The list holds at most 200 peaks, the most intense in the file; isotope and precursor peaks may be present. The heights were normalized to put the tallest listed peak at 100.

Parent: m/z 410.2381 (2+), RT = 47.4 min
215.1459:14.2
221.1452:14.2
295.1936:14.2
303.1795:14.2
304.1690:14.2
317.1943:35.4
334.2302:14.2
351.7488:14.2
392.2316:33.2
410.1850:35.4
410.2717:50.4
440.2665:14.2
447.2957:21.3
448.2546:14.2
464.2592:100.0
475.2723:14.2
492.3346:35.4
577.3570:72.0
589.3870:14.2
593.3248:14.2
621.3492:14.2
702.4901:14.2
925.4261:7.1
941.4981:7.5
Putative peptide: ELIFAAR (90%)
Theoretical neutral mass: 818.4650 Da
Precursor mass error: -4.1 ppm
Intensity explained: 35%
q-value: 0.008
Neutral mass: 818.462 Da
Residues whose order the peaks leave open: E1-L2, A5-R7
Labelled peaks:
* 317.1943 = y3
* 464.2592 = y4
* 577.3570 = y5

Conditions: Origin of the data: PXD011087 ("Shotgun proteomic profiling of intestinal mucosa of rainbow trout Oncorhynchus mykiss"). Species sampled: Oncorhynchus mykiss. Sample details: material: posterior intestinal mucosa; treatment: Yersinia ruckeri biotype 1 (CSF007-82) bath exposure; time: 3 days post exposure; extract: FASP tryptic digest. Protease: trypsin. The spectra were recorded on TripleTOF 5600.